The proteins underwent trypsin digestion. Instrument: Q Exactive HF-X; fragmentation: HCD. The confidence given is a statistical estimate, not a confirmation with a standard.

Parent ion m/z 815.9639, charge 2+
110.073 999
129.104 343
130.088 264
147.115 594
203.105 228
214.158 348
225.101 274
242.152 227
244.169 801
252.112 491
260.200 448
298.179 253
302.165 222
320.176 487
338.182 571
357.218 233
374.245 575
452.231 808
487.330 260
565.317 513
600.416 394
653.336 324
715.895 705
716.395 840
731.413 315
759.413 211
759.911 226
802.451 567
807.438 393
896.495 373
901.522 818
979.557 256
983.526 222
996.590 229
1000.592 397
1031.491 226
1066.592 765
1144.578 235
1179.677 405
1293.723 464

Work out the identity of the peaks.
m/z 110.073: imm(H)
m/z 716.395: y12++ M+1
m/z 452.231: b4
m/z 1066.592: y9
m/z 715.895: y12++
m/z 147.115: y1
m/z 374.245: y3
m/z 565.317: b5
m/z 252.112: int(HN)
m/z 320.176: b3-H2O
m/z 1293.723: y11
m/z 260.200: y2
m/z 1179.677: y10
m/z 600.416: y5
m/z 807.438: precursor-NH3++
m/z 129.104: y1-H2O
m/z 225.101: int(SH)
m/z 130.088: y1-NH3
m/z 487.330: y4
m/z 979.557: y8
m/z 1144.578: b10
m/z 357.218: y3-NH3
m/z 759.911: y13++ M+1
m/z 1031.491: b9
m/z 759.413: y13++

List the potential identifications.
LSHNLSTYDLLNIK
Certainty: strong

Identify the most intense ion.
Assignment for m/z 110.073: imm(H), i.e. the immonium ion of histidine.

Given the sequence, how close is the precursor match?
The calculated value is m/z 815.9436, and the resulting error is +24.9 ppm.

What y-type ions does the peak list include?
y1, y2, y3, y4, y5, y8, y9, y10, y11, y12 and y13.